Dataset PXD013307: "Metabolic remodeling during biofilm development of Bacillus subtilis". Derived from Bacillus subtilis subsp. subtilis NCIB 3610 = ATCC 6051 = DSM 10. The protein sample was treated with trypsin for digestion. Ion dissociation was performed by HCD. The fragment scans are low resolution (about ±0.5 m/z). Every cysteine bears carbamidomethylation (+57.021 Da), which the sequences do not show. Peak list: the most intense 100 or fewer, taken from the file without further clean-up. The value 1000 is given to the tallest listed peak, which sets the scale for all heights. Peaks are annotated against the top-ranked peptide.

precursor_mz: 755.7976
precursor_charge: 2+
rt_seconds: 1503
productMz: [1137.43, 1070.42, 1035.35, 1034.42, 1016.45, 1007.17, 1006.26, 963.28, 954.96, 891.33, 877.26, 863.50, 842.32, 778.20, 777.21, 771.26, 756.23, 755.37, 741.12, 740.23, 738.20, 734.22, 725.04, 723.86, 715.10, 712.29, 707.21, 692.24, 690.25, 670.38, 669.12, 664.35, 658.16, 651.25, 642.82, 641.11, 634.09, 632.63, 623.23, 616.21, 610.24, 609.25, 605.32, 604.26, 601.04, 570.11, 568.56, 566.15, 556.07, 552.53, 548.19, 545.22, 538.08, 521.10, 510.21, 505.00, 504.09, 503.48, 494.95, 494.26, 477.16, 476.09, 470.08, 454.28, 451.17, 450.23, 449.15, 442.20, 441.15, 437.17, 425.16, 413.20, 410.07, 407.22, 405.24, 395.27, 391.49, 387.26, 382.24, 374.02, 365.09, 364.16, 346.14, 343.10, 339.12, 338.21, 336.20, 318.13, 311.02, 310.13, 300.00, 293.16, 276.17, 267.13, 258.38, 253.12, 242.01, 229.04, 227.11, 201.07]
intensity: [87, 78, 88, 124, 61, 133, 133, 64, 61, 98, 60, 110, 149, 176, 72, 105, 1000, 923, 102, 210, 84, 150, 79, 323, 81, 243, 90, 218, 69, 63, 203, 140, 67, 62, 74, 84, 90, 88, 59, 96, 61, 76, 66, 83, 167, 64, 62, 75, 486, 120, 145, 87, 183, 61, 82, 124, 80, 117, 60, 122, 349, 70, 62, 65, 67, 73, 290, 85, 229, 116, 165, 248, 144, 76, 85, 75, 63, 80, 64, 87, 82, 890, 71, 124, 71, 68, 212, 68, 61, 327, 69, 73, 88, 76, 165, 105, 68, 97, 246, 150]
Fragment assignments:
b5: 556.07
y2: 227.11
b4: 441.15
b7: 740.23
b5-18: 538.08
y7: 842.32
y6: 771.26
b7 M+1: 741.12
b2-18: 229.04
y5-18: 616.21
y5: 634.09
y3: 374.02
b10: 1137.43
b4 M+1: 442.20
y10^2: 604.26
y9: 1070.42
y12^2: 690.25
b6-18: 651.25
b8: 877.26
Proposed peptides: {"MDGHDIAHEMM(+15.99)AH": "good", "MDGHDIAHEM(+15.99)MAH": "speculative"}
Molecular formula: C60H91N19O21S3; Monoisotopic mass: 1509.5799 Da; Cleavages seen: 9 of 12; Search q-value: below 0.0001; Precursor neutral mass: 1509.581 Da; Residues whose order the peaks leave open: D2-G3, E9-M10, A12-H13